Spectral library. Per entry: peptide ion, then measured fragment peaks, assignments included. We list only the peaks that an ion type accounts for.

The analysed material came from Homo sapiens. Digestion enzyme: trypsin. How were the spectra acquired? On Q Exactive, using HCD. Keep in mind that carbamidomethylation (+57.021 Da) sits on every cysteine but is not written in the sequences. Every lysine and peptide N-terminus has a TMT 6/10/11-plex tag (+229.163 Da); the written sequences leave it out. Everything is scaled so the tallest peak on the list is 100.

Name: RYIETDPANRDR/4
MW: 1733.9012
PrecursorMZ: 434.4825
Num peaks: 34
136.0757 7 immonium Y
141.1022 6 internal PA-CO
158.0926 3 y1-NH3+
169.0969 5 internal PA
175.1189 29 y1+
193.6392 9 b1++
213.0871 3 internal DP
230.1699 6 whole tag
272.1347 4 y2-H2O+
273.1196 3 y2-NH3+
275.1707 3 b2++
280.6479 2 y4++
290.1456 4 y2+
316.1672 4 y5++
331.7126 3 b3++
355.6883 5 y6-H2O++
356.1792 17 y6-NH3++
364.6932 100 y6++
386.2711 3 b1+
396.2340 15 b4++
429.2203 2 y3-NH3+
437.7516 5 b5-H2O++
446.7585 7 b5++
457.2149 3 internal ANRD
495.2655 4 b6-H2O++
504.2715 70 b6++
532.3079 20 b2-NH3+
543.2625 13 y4-NH3+
554.2673 15 internal PANRD
614.3001 21 y5-NH3+
645.3920 11 b3-NH3+
711.3539 3 y6-NH3+
774.4335 5 b4-NH3+
1007.5340 2 b6+
ID confidence: very strong

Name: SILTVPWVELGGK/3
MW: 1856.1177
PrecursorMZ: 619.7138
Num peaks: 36
159.0919 7 immonium W
197.1289 4 internal VP
201.1239 4 internal TV
215.1397 5 internal LT
229.1186 6 internal VE
230.1704 28 whole tag
256.1445 30 internal PW-CO
258.1601 3 internal WV-CO
284.1395 50 internal PW
286.1550 2 internal WV
289.2074 2 a1+
317.2027 12 b1+
376.2760 16 y1+
383.2084 13 internal VPW
402.2916 7 a2+
412.2754 2 b2-H2O+
415.1976 2 internal WVE
430.2867 22 b2+
433.2975 32 y2+
484.2550 2 internal TVPW
490.3192 100 y3+
512.2509 7 internal PWVE
515.3755 3 a3+
543.3708 29 b3+
603.4036 30 y4+
616.4250 4 a4+
626.4081 47 b4-H2O+
644.4188 69 b4+
715.4931 11 a5+
725.4767 35 b5-H2O+
732.4464 25 y5+
743.4873 71 b5+
831.5152 8 y6+
840.5413 2 b6+
998.6292 3 a7+
1026.6195 7 b7+
ID confidence: very strong

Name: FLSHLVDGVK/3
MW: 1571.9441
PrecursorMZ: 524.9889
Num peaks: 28
120.0810 5 immonium F
223.1554 2 internal HL-CO
230.1701 35 whole tag
251.1500 2 internal HL
272.1237 2 internal VDG
338.1824 1 internal LSH
348.7050 15 b4-H2O++
349.2436 7 a1+
357.7103 30 b4++
376.2756 37 y1+
377.2385 24 b1+
414.2527 4 b5++
462.3279 6 a2+
475.3443 6 y2+
490.3224 33 b2+
532.3658 48 y3+
549.3598 9 a3+
559.3443 32 b3-H2O+
577.3547 100 b3+
629.3844 3 y4-H2O+
647.3928 35 y4+
686.4193 13 a4+
696.4029 7 b4-H2O+
714.4137 21 b4+
728.4509 2 y5-H2O+
746.4612 20 y5+
827.4966 1 b5+
859.5497 3 y6+
ID confidence: very strong

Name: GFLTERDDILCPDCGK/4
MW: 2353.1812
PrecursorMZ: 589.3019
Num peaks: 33
120.0810 8 immonium F
133.0431 18 immonium C(cam)
185.0922 6 internal PD-CO
213.0872 11 internal PD
230.1702 20 whole tag
287.1921 2 b1+
297.1674 2 y3++
373.1177 5 internal CPD
376.2757 19 y1+
394.2022 2 y5-H2O++
403.2074 7 y5++
406.2655 2 a2+
433.2973 35 y2+
434.2604 3 b2+
467.2711 2 b6++
524.7852 7 b7++
547.3445 4 b3+
573.2938 3 b8-H2O++
582.2983 100 b8++
593.3279 31 y3+
638.8416 26 b9++
648.3927 3 b4+
690.3439 4 y4-H2O+
695.3829 20 b10++
708.3552 16 y4+
775.3971 5 b11++
777.4377 3 b5+
787.3974 5 y5-H2O+
805.4079 13 y5+
881.4382 2 b13++
1146.5640 4 b8-NH3+
1163.5896 3 b8+
1276.6757 2 b9+
ID confidence: very strong

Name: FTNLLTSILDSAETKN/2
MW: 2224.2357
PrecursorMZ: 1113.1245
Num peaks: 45
216.0981 4 internal TN
230.1702 100 whole tag
329.1821 3 internal TNL
349.2438 18 a1+
377.2388 33 b1+
450.2916 7 a2+
459.3134 4 internal TK
473.2925 4 y2-NH3+
478.2867 20 b2+
490.3189 14 y2+
564.3350 10 a3+
574.3394 6 y3-NH3+
591.3674 21 y3+
592.3297 57 b3+
677.4191 31 a4+
703.3837 4 y4-NH3+
705.4140 57 b4+
720.4097 10 y4+
790.5050 6 a5+
791.4463 6 y5+
818.4985 38 b5+
861.4529 16 y6-NH3+
878.4792 30 y6+
901.5339 5 b6-H2O+
919.5465 19 b6+
976.4789 6 y7-NH3+
988.5685 14 b7-H2O+
993.5063 11 y7+
1006.5783 14 b7+
1089.5629 7 y8-NH3+
1101.6523 10 b8-H2O+
1104.6155 16 prec-NH3++
1106.5891 14 y8+
1119.6631 7 b8+
1202.6459 3 y9-NH3+
1219.6708 5 y9+
1232.7474 6 b9+
1289.6810 5 y10-NH3+
1306.7063 8 y10+
1347.7750 13 b10+
1390.7314 7 y11-NH3+
1407.7540 11 y11+
1434.8081 3 b11+
1503.8156 4 y12-NH3+
1520.8373 5 y12+
ID confidence: very strong

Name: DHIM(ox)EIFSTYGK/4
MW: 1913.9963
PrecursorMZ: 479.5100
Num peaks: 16
120.0809 16 immonium F
136.0756 72 immonium Y
230.1700 16 whole tag
241.6316 3 b2++
298.1748 9 b3++
298.6830 2 y3++
345.1967 12 b1+
376.2753 24 y1+
433.2967 100 y2+
454.2606 5 a2+
482.2556 25 b2+
567.3459 3 a3+
595.3390 10 b3+
596.3604 17 y3+
807.4207 7 b5-CH4SO+
920.5007 3 b6-CH4SO+
ID confidence: strong